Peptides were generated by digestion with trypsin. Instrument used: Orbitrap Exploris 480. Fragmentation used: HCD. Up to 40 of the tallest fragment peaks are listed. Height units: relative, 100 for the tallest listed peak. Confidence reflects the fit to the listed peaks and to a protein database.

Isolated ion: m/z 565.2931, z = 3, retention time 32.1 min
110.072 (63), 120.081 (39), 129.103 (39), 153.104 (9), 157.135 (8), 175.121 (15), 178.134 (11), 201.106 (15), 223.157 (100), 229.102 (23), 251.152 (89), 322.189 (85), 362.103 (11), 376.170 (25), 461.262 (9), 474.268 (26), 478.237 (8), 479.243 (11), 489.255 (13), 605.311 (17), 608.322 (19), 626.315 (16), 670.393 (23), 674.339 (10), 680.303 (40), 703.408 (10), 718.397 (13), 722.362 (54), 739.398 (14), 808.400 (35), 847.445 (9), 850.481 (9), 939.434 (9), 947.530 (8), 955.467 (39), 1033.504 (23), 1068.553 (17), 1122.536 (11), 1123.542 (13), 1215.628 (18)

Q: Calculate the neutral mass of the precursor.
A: Neutral mass = 3 × (m/z − 1.00728) = 1692.857 Da.

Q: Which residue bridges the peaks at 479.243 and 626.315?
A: Gap of 147.072 observed, consistent with residue mass 147.068 for phenylalanine (F).

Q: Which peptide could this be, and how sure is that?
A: HLPMFLFKDQDFR (firm, 99%)

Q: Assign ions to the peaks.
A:
110.072  immonium H
120.081  immonium F
175.121  y1
201.106  internal-PM-CO
223.157  a2
229.102  internal-PM
251.152  b2
322.189  y2
376.170  internal-PMF
478.237  y7^2
479.243  b4
489.255  internal-LPMF
626.315  b5
680.303  y5
722.362  y11^2
739.398  b6
808.400  y6
955.467  y7
1068.553  y8
1215.628  y9

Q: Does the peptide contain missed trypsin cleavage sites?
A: Uncut after K8; total 1.